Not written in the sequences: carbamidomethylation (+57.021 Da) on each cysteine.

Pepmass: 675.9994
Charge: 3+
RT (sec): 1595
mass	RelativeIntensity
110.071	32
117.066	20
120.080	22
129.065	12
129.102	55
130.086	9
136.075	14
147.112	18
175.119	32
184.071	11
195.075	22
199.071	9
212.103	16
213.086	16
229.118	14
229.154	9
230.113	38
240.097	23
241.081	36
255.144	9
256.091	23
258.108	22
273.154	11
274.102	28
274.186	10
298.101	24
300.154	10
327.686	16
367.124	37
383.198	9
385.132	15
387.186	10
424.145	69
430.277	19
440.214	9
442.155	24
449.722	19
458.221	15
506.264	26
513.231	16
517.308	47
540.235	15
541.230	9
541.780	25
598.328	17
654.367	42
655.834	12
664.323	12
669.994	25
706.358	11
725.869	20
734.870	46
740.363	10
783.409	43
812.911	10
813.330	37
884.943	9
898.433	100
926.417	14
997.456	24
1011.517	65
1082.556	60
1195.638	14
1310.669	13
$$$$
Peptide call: QEGSGVGTDLAIDEHSGVVR
Estimated confidence: 0.99
Mods: none | Molecular formula: C83H136N26O33 | Monoisotopic mass: 2024.9763 Da | Precursor mass error: +0.0 ppm | Intensity explained: 72% | Bond coverage: 15 of 19 | From protein: Protocadherin-16 (DCHS1, Q96JQ0) | Position in protein: 83-102 | Protein's organism: Homo sapiens | Observed mass: 2024.976 Da | Residues whose order the peaks leave open: Q1-E2, G3-S4, G5-V6, G17-V18
Ions assigned:
  175.12 y1
  274.19 y2
  430.28 y4
  517.31 y5
  654.37 y6
  327.69 y6++
  783.41 y7
  898.43 y8
  449.72 y8++
  1011.52 y9
  506.26 y9++
  1082.56 y10
  541.78 y10++
  1195.64 y11
  598.33 y11++
  1310.67 y12
  655.83 y12++
  706.36 y13++
  734.87 y14++
  812.91 y16++
  884.94 y18++
  258.11 b2
  383.20 y7-H2O++
  725.87 y14-H2O++
  240.10 b2-H2O
  241.08 b2-NH3
  298.10 b3-NH3
  385.13 b4-NH3
  442.16 b5-NH3
  540.24 b6-H2O
  541.23 b6-NH3
  813.33 b9-H2O
  926.42 b10-H2O
  997.46 b11-H2O
  230.11 a2
  669.99 parent-H2O+++
  229.12 internal DL
  256.09 internal EGS-H2O
  274.10 internal EGS
  300.15 internal DLA
  387.19 internal GTDL
  110.07 immonium H

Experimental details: The sample under study is from Homo sapiens. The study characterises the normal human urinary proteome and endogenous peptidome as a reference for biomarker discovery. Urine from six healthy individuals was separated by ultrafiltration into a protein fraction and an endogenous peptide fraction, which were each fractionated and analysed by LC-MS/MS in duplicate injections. Sample conditions: material: urine; clinical group: healthy; extract: protein fraction (ultrafiltration retentate, digested); fraction: fraction 6; method: LC-MS/MS, Q Exactive. How were the ions fragmented? By HCD.